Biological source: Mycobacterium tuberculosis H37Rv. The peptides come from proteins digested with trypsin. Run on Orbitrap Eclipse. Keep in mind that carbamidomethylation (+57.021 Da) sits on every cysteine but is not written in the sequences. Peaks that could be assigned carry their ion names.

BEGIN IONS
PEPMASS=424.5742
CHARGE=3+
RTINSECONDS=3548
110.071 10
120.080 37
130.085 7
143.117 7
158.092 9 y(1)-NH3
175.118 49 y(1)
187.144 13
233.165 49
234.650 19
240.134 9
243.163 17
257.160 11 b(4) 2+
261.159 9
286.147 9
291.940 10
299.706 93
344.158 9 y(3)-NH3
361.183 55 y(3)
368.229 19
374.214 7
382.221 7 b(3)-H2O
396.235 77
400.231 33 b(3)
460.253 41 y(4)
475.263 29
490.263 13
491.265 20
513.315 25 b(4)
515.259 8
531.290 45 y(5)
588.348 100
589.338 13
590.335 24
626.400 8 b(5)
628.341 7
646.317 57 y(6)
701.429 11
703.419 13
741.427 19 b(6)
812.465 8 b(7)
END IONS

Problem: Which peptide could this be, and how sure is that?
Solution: RKDLLDAVADR
Confidence: 99%

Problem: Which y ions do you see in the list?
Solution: y1, y3, y4, y5 and y6.

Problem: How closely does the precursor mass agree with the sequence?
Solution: Calculated m/z: 424.5737; error: +1.1 ppm.